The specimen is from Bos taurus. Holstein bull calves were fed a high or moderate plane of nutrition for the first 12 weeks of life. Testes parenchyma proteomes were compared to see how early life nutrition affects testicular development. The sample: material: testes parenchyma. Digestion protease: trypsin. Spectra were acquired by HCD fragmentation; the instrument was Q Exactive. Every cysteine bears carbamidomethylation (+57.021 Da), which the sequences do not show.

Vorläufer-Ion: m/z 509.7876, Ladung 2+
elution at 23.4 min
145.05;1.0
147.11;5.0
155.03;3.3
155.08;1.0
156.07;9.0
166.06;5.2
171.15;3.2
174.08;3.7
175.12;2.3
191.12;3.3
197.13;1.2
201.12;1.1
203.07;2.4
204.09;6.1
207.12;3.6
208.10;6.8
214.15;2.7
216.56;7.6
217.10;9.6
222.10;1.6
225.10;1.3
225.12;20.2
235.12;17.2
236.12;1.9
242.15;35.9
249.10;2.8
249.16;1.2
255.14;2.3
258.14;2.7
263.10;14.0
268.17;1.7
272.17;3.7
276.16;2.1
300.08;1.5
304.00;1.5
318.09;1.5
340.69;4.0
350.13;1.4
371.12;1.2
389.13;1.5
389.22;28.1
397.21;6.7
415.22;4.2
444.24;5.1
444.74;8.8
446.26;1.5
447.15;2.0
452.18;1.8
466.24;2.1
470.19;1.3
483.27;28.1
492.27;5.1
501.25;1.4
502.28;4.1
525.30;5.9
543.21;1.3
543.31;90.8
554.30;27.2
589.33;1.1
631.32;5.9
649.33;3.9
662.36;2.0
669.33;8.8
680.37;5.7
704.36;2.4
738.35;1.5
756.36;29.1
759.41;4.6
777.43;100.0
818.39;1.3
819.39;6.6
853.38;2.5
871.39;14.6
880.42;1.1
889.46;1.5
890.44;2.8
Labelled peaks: {"147.11": "y1 +K", "276.16": "y2 +E", "446.26": "y4 +GL", "543.31": "y5 +P", "680.37": "y6 +H", "340.69": "y6++", "777.43": "y7 +P", "389.22": "y7++", "242.15": "b2 +LQ", "258.14": "y2-H2O", "525.30": "y5-H2O", "662.36": "y6-H2O", "759.41": "y7-H2O", "444.24": "y8-H2O++", "444.74": "y8-NH3++", "225.12": "b2-NH3", "214.15": "a2", "155.08": "PG internal", "207.12": "PH-CO internal", "235.12": "PH internal", "268.17": "PGL internal", "397.21": "PGLE internal", "502.28": "PHPGL internal", "631.32": "PHPGLE internal"}
Peptide call: LQPHPGLEK (99%)
PTMs: none
Elemental formula: C46H75N13O13
Calculated monoisotopic mass: 1017.5607 Da
Error: -0.1 ppm
Cleavages seen: 6 of 8
Organism: Bos taurus
Order taken from the database: L1-Q2, G6-L7
Probable co-eluting peptide: FDSDAPNPR (2+, m/z 509.73): y1 175.12, b2 263.10, y2 272.17, b3 350.13, y4 483.27, y5 554.30, y6 669.33, y7 756.36, y8 871.39